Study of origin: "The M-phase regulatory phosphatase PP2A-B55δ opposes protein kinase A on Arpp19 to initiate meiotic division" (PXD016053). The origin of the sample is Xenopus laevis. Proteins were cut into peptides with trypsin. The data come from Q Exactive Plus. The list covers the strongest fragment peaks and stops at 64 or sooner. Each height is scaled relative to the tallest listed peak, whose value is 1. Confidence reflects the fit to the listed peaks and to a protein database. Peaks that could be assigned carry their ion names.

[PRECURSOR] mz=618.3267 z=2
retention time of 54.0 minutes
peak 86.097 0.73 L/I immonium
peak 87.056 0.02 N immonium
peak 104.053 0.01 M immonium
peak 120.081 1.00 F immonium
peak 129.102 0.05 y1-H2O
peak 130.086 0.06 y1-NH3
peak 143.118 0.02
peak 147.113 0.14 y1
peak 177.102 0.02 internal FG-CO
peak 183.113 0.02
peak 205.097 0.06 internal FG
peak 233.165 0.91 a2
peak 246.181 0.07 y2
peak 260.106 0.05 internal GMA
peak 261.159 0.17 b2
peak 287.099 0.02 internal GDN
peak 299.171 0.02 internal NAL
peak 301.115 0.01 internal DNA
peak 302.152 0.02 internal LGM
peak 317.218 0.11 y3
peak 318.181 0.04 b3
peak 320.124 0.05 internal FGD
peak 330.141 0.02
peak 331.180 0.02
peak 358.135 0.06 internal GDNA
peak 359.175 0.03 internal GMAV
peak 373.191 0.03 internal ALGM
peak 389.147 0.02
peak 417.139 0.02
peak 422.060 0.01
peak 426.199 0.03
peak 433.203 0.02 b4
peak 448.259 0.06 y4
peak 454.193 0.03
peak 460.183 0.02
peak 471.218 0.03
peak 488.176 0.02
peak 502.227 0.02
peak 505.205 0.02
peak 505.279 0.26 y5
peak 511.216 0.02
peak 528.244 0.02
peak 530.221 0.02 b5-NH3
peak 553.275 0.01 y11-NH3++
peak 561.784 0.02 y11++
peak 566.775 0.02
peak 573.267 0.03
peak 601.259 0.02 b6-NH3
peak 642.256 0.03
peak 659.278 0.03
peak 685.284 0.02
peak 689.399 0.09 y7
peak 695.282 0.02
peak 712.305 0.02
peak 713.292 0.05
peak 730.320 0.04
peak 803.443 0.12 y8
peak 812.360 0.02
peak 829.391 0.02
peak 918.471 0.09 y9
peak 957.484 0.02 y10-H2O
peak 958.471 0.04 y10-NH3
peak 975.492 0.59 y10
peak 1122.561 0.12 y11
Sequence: LFGDNALGMAVK
ID confidence: 99%
Mods: none | Chemical formula: C55H90N14O16S | Monoisotopic mass: 1234.6380 Da | Mass error: +0.7 ppm | Explained intensity: 89% | Protein's organism: Xenopus laevis | Measured neutral mass: 1234.639 Da | Residues the ladder does not order: A6-L7